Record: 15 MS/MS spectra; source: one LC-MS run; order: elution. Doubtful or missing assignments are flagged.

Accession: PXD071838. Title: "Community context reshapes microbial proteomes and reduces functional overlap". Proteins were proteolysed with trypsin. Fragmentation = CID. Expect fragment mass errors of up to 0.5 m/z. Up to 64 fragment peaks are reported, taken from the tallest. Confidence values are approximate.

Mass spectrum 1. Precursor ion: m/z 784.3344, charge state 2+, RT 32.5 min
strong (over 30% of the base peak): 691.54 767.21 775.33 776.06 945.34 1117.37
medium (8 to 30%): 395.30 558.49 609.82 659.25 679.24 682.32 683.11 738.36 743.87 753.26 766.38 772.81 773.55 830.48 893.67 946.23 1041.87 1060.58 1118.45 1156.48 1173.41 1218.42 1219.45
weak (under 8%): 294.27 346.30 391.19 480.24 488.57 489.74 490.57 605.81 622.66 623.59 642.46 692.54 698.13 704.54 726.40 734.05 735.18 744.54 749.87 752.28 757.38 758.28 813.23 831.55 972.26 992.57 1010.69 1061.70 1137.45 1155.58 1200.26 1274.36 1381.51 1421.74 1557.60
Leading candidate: VSYTGDN[Deamidated]GNTYTM[Oxidation]K
Reliability: 99%
Matched peaks: y_2 at 294.27, y_3 at 395.30, a_5 at 480.24, y_4 at 558.49, y_11++ at 609.82, b_6 at 623.59, y_5-NH3 at 642.46, y_5 at 659.25, y_12-H2O++ at 682.32, y_12++ at 691.54, b_7 at 738.36, y_6 at 773.55, precursor-H2O++ at 775.33, y_7 at 830.48, y_7 13C at 831.55, y_8 at 945.34, y_8 13C at 946.23, b_10-H2O at 992.57, b_10 at 1010.69, y_9 at 1060.58, y_9 13C at 1061.70, y_10 at 1117.37, y_10 13C at 1118.45, b_11-H2O at 1155.58, b_11-NH3 at 1156.48, b_11 at 1173.41, y_11 at 1218.42, y_11 13C at 1219.45, y_12 at 1381.51, b_13 at 1421.74

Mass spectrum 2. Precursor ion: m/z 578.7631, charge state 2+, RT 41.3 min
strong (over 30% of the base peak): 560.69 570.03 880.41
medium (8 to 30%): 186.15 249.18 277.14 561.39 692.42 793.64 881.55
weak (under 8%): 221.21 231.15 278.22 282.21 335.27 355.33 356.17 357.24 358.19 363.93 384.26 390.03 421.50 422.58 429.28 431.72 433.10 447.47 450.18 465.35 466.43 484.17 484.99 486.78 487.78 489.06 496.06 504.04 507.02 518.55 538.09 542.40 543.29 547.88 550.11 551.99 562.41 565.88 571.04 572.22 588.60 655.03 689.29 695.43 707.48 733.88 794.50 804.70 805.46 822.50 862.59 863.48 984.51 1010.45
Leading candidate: FESTLEN[Deamidated]GMK
Reliability: 99%
Matched peaks: a_2 at 249.18, b_2 at 277.14, y_2 at 278.22, y_3 at 335.27, y_8-H2O++ at 431.72, y_4 at 450.18, y_5-H2O or b_5-NH3 at 561.39, precursor-H2O++ at 570.03, y_6 at 692.42, b_7 at 822.50, y_8-NH3 at 863.48, y_8 at 880.41, y_8 13C at 881.55, b_9 at 1010.45

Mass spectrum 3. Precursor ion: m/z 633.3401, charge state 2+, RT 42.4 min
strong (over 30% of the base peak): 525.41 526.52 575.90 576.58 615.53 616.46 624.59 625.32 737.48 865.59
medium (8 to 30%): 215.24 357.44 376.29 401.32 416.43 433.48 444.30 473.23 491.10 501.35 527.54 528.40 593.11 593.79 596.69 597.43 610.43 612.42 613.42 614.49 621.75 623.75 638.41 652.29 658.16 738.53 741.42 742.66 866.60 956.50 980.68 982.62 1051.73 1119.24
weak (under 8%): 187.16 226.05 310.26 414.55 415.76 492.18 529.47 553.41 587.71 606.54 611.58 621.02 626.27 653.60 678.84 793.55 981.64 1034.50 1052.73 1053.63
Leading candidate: N[Deamidated]VADKVISQYK
Reliability: 98%
Matched peaks: a_2 at 187.16, b_2 at 215.24, y_2 at 310.26, b_4 at 401.32, y_7++ at 433.48, y_8++ at 491.10, a_5 at 501.35, y_4 at 525.41, y_9++ at 526.52, y_10++ at 575.90, b_6-H2O at 610.43, b_6-H2O 13C at 611.58, precursor-H2O++ at 624.59, precursor-NH3++ at 625.32, y_5 at 638.41, y_6 at 737.48, y_6 13C at 738.53, b_7 at 741.42, y_7 at 865.59, y_7 13C at 866.60, b_9 at 956.50, y_8 at 980.68, y_8 13C at 981.64, y_9-NH3 at 1034.50, y_9 at 1051.73, y_9 13C at 1052.73

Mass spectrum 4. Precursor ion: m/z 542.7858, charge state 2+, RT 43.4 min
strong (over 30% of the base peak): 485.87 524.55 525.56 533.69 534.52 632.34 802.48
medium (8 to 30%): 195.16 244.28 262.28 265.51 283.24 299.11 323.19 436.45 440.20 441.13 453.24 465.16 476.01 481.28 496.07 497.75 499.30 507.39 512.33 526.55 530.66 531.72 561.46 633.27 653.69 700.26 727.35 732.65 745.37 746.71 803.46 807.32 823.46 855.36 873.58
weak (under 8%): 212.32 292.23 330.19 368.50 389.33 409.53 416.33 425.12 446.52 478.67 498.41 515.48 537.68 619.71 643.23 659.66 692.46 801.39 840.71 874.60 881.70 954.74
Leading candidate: NPAGIADALN[Deamidated]K
Reliability: 98%
Matched peaks: b_2-NH3 at 195.16, b_2 at 212.32, y_2 at 262.28, b_3 at 283.24, b_4-NH3 at 323.19, y_4 at 446.52, b_5 at 453.24, y_10++ at 485.87, b_6-NH3 at 507.39, b_6 at 524.55, precursor-H2O++ at 533.69, y_5 at 561.46, y_6 at 632.34, b_8-H2O at 692.46, y_7-H2O at 727.35, y_7 at 745.37, y_8 at 802.48, y_8 13C at 803.46, b_9 at 823.46, y_9 at 873.58, y_9 13C at 874.60

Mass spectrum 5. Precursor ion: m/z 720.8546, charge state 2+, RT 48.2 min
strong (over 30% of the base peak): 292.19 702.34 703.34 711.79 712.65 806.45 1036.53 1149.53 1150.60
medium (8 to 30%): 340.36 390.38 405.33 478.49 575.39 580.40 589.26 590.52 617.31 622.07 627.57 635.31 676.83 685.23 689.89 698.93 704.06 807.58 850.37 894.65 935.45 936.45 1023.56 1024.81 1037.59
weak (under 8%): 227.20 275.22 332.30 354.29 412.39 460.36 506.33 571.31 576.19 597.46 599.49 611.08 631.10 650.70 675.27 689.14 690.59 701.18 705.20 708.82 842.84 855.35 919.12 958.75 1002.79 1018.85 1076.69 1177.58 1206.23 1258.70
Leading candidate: YQLTETQ[Deamidated]NMIAK
Reliability: 75%
Not ruled out: YQLTETQN[Deamidated]MIAK (prob. 20%)
The site of the modification is ambiguous.
Matched peaks for the first candidate: b_2-NH3 at 275.22, b_2 at 292.19, b_3 at 405.33, b_4 at 506.33, y_10++ at 575.39, b_5-H2O at 617.31, b_5 at 635.31, precursor-H2O++ at 711.79, y_7 at 806.45, y_7 13C at 807.58, y_8 at 935.45, y_9 at 1036.53, y_9 13C at 1037.59, y_10 at 1149.53, y_10 13C at 1150.60

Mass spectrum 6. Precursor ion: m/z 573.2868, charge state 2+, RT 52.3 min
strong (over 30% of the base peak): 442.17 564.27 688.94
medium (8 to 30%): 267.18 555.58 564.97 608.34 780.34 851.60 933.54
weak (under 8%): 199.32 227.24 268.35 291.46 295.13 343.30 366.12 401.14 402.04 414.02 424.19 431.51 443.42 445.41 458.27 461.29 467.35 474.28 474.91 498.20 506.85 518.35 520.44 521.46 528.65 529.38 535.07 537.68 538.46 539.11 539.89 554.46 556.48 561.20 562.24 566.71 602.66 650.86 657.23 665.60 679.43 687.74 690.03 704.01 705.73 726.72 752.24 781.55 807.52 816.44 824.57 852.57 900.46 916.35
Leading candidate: FFATAFQN[Deamidated]AK
Reliability: 55%
Not ruled out: FFATAFQ[Deamidated]NAK (prob. 40%)
The site of the modification is ambiguous.
Matched peaks for the first candidate: a_2 at 267.18, b_2 at 295.13, b_3 at 366.12, y_4 at 461.29, b_5-H2O at 520.44, b_5 at 538.46, precursor-H2O++ at 564.27, y_5 at 608.34, y_6 at 679.43, y_7 at 780.34, y_8 at 851.60, y_8 13C at 852.57

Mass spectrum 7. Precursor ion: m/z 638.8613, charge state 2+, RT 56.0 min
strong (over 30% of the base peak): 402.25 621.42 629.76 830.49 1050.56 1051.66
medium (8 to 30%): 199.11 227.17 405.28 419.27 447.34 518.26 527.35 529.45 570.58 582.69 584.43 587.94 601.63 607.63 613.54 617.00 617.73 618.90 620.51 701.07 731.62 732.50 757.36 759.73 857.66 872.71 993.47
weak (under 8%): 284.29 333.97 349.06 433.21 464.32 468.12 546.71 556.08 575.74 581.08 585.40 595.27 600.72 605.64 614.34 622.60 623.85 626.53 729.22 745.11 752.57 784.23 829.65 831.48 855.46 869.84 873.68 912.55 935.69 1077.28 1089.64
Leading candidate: LIGYVNVIQ[Deamidated]EK
Reliability: 95%
Matched peaks: a_2 at 199.11, b_2 at 227.17, b_3 at 284.29, y_3 at 405.28, a_4 at 419.27, b_4 at 447.34, y_4 at 518.26, y_10++ at 582.69, precursor-H2O++ at 629.76, y_7 at 830.49, y_7 13C at 831.48, b_8-NH3 at 855.46, b_8 at 872.71, b_8 13C at 873.68, y_8 at 993.47, y_9 at 1050.56, y_9 13C at 1051.66

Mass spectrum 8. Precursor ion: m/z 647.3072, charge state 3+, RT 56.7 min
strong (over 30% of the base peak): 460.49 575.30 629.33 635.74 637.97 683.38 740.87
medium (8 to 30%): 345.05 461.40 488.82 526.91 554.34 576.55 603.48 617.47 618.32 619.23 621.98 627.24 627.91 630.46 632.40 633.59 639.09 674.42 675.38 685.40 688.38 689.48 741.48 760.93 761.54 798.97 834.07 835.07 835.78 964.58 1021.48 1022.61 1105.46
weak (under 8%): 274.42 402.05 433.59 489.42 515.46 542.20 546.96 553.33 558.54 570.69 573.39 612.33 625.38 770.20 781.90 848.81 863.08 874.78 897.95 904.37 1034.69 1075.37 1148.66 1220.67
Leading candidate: NTKPEN[Deamidated]YQEFLDGEVR
Reliability: 85%
Not ruled out: N[Deamidated]TKPENYQEFLDGEVR (prob. 5%)
The site of the modification is ambiguous.
Matched peaks for the first candidate: y_6++ at 345.05, y_4 at 460.49, b_8++ at 488.82, y_9++ at 546.96, y_5 at 575.30, b_10++ at 627.24, b_11-H2O++ at 674.42, b_11++ at 683.38, b_6 at 685.40, y_6 at 688.38, y_6 13C at 689.48, b_12++ at 740.87, y_13++ at 798.97, b_14++ at 834.07, y_14++ at 863.08, y_8 at 964.58, b_9 at 1105.46

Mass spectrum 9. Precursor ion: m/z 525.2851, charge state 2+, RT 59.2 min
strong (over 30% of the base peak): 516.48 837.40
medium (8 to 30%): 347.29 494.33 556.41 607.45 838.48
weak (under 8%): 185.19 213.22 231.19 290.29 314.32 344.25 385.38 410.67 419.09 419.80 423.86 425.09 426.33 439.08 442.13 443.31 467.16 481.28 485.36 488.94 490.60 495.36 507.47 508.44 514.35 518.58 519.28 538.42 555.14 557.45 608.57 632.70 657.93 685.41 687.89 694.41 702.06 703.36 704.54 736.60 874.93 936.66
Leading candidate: LVTQ[Deamidated]LFGDR
Reliability: 99%
Matched peaks: a_2 at 185.19, b_2 at 213.22, y_2 at 290.29, b_3 at 314.32, y_3 at 347.29, b_4 at 443.31, y_4 at 494.33, y_4 13C at 495.36, precursor-H2O++ at 516.48, b_5-H2O at 538.42, b_5 at 556.41, y_5 at 607.45, y_5 13C at 608.57, b_6-H2O at 685.41, b_6 at 703.36, b_6 13C at 704.54, y_7 at 837.40, y_7 13C at 838.48

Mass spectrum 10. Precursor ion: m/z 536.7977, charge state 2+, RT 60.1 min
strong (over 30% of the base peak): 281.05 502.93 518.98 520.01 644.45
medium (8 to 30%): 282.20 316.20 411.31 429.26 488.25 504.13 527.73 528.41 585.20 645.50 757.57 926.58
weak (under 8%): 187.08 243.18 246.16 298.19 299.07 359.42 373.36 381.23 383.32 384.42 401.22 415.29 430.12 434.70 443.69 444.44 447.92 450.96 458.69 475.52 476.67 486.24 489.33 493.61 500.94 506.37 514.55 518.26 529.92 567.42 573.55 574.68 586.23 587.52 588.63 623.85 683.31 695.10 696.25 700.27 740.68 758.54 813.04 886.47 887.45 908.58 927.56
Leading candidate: ADQ[Deamidated]IGVDLLK
Reliability: 99%
Matched peaks: b_2 at 187.08, y_2-NH3 at 243.18, b_3-H2O at 298.19, b_3-NH3 at 299.07, b_3 at 316.20, y_3 at 373.36, a_4 at 401.22, b_4-H2O at 411.31, b_4 at 429.26, b_4 13C at 430.12, b_5 at 486.24, y_4 at 488.25, y_4 13C at 489.33, precursor-H2O++ at 527.73, b_6-H2O at 567.42, b_6 at 585.20, b_6 13C at 586.23, y_5 at 587.52, y_5 13C at 588.63, y_6 at 644.45, y_6 13C at 645.50, b_7-NH3 at 683.31, y_7 at 757.57, y_7 13C at 758.54, b_9-H2O at 908.58, b_9 at 926.58, b_9 13C at 927.56

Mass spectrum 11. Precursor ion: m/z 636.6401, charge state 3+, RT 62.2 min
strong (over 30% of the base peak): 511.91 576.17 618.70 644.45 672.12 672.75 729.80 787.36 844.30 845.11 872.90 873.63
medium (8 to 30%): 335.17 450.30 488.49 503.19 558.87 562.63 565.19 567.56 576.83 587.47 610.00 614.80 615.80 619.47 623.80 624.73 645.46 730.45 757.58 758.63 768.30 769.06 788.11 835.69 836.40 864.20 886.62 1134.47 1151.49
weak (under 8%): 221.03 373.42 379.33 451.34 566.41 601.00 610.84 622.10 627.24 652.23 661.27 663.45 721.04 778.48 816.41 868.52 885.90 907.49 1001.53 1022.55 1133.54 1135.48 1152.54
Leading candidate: YGNDDDRADQ[Deamidated]IGVDLLK
Reliability: 99%
Matched peaks: b_2 at 221.03, b_3 at 335.17, y_3 at 373.42, y_7++ at 379.33, b_4 at 450.30, b_4 13C at 451.34, y_4 at 488.49, b_9++ at 511.91, b_5 at 565.19, b_10-H2O++ at 567.56, b_10++ at 576.17, y_5 at 587.47, y_11++ at 614.80, b_11-H2O++ at 623.80, y_6 at 644.45, y_6 13C at 645.46, b_12++ at 661.27, y_12++ at 672.75, y_13-H2O++ at 721.04, y_13++ at 729.80, y_7 at 757.58, y_7 13C at 758.63, b_14++ at 768.30, y_14-H2O++ at 778.48, y_14++ at 787.36, y_15-H2O++ at 835.69, b_7 at 836.40, y_15++ at 844.30, y_16-H2O++ at 864.20, y_8-H2O at 868.52, y_16++ at 872.90, y_8 at 886.62, b_8 at 907.49, y_9 at 1001.53, b_9 at 1022.55, b_10-H2O at 1133.54, b_10 at 1151.49, b_10 13C at 1152.54

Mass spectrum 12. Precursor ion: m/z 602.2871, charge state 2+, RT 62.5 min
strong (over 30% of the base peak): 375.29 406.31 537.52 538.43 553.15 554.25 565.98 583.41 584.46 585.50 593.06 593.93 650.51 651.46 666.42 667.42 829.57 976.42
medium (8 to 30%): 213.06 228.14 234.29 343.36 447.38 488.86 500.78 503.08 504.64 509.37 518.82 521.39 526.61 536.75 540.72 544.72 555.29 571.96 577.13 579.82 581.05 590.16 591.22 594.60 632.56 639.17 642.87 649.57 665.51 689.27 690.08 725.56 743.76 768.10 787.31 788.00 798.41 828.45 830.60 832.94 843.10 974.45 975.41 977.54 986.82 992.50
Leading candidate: INFYIM[Oxidation]N[Deamidated]GSK
Reliability: 95%
Matched peaks: b_2 at 228.14, y_2 at 234.29, b_3 at 375.29, y_4 at 406.31, y_8++ at 488.86, b_4-NH3 at 521.39, y_5 at 553.15, precursor-H2O++ at 593.06, y_6 at 666.42, b_6 at 798.41, y_7 at 829.57, y_7 13C at 830.60, y_8 at 976.42, y_8 13C at 977.54

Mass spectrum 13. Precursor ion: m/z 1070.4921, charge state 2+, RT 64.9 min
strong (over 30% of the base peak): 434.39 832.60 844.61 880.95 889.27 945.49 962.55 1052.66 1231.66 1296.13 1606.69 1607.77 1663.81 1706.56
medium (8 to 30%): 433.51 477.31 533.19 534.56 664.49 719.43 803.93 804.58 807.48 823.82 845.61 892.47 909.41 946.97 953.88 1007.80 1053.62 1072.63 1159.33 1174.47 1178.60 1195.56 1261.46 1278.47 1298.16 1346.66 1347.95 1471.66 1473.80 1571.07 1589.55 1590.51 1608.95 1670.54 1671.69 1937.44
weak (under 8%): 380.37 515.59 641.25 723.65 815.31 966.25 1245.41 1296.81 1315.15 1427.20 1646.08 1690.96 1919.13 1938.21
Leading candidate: ESFLGPYN[Deamidated]GNDTPDVVTEGK
Reliability: 99%
Matched peaks: y_4 at 434.39, b_4 at 477.31, y_5 at 533.19, b_5 at 534.56, y_15++ at 803.93, y_16++ at 832.60, y_8 at 844.61, y_8 13C at 845.61, y_17++ at 889.27, b_8-NH3 at 892.47, b_8 at 909.41, y_9 at 945.49, y_18++ at 962.55, b_9 at 966.25, y_11 at 1174.47, b_11-NH3 at 1178.60, b_11 at 1195.56, y_12 at 1231.66, b_12-H2O at 1278.47, b_12 at 1296.81, y_13 at 1346.66, b_15-H2O or y_15-NH3 at 1589.55, y_15 at 1606.69, y_16 at 1663.81, b_16 at 1706.56

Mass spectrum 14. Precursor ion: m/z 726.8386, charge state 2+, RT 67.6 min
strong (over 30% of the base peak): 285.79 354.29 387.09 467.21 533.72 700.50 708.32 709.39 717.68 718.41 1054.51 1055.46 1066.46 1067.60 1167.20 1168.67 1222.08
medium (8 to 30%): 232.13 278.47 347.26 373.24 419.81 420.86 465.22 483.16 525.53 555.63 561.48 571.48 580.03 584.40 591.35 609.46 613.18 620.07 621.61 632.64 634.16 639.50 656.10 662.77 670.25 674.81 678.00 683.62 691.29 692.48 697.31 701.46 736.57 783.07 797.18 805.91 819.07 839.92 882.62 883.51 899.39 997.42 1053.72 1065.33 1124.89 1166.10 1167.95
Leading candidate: VSVIGDFN[Deamidated]SWDGR
Reliability: 95%
Matched peaks: y_2 at 232.13, y_3 at 347.26, b_6 at 571.48, y_10++ at 584.40, y_5 at 620.07, y_11++ at 634.16, precursor-H2O++ at 717.68, y_7 at 882.62, y_8 at 997.42, y_9 at 1054.51, y_9 13C at 1055.46, y_10 at 1167.20

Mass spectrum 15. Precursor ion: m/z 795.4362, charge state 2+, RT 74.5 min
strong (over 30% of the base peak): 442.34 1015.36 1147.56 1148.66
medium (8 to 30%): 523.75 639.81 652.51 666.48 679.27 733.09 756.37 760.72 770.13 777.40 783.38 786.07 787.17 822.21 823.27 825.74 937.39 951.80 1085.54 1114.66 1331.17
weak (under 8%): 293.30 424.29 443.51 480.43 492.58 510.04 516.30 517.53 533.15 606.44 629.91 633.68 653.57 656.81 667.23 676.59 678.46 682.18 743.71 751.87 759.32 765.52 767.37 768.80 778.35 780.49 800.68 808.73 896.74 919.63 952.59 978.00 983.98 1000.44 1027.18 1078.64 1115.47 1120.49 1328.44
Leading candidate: LFDVYEGLPIPPTK picked at isotope +1
Reliability: 99%
Matched peaks: y_4-H2O at 424.29, y_4 at 442.34, y_4 13C at 443.51, y_6 at 652.51, y_6 13C at 653.57, y_7 at 765.52, b_6 at 767.37, precursor-H2O++ at 786.07, b_8-H2O at 919.63, b_8 at 937.39, y_9 at 951.80, y_10 at 1114.66, y_10 13C at 1115.47, b_10 at 1147.56, b_10 13C at 1148.66